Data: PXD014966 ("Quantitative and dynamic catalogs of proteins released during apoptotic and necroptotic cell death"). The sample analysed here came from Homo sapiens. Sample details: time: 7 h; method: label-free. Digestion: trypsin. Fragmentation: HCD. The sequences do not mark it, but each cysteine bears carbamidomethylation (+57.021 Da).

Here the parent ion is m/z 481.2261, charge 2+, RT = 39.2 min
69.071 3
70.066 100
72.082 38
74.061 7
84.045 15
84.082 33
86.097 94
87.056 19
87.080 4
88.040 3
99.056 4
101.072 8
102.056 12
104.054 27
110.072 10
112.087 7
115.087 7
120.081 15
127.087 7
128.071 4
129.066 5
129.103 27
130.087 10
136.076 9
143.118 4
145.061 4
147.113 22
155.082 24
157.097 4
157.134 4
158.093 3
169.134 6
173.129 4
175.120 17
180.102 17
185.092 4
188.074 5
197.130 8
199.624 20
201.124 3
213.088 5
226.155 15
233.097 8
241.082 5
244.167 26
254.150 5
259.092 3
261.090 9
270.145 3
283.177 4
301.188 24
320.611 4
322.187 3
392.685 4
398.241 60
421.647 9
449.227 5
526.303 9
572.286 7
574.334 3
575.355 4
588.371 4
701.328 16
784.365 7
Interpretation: IM(+15.99)ESYFR (highly likely)
Mods: oxidation on M2
Elemental formula: C43H64N10O13S
Precursor mass error: +0.1 ppm
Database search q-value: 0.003
Source protein: Prolyl 3-hydroxylase 1 (P3H1, Q32P28)
Protein positions: 548-554
Order not shown by the fragments: I1-M2, S4-Y5
Peak identities: immonium E-H2O 84.045 | immonium L/I 86.097 | immonium E 102.056 | immonium M 104.054 | immonium R-NH3 112.087 | immonium F 120.081 | immonium Y 136.076 | y1-NH3 158.093 | y1 175.120 | b2-CH4SO 197.130 | y2 322.187 | parent-CH4SO^2+ 449.227 | y4 572.286 | y5 701.328 | y6-CH4SO 784.365